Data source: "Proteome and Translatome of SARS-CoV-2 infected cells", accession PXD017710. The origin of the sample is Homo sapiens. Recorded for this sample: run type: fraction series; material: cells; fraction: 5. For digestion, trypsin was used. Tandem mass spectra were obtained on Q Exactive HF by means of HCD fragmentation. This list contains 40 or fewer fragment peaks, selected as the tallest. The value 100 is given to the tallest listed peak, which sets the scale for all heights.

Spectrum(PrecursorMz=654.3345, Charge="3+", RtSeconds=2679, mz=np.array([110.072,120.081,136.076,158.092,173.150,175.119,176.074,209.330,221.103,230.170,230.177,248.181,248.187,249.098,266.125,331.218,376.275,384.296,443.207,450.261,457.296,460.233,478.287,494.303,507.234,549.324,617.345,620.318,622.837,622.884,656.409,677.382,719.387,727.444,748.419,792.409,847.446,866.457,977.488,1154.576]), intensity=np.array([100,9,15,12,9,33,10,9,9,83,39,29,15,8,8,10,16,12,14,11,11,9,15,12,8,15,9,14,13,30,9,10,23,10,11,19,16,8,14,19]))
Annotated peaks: y1 +R (175.119); y4 +SMN (507.234); y5 +L (620.318); y6 +V (719.387); y7 +Q (847.446); b1 +[TMT6plex]-T (331.218); b2 +F (478.287); b3 +A (549.324); b4 +Q (677.382); b5 +D (792.409); b7 +GQ (977.488); y1-NH3 (158.092); int. QH (266.125); Imm-H (110.072); Imm-F (120.081); tag ion (230.170)
Candidate: [TMT6plex]-TFAQDGQHQVLSMNR
Estimated confidence: confident
Modifications: a TMT 6/10/11-plex tag on the N-terminus | Theoretical neutral mass: 1959.9788 Da | Bonds covered: 11 of 14 | Source protein: Transcription elongation factor, mitochondrial (TEFM, Q96QE5) | Species: Homo sapiens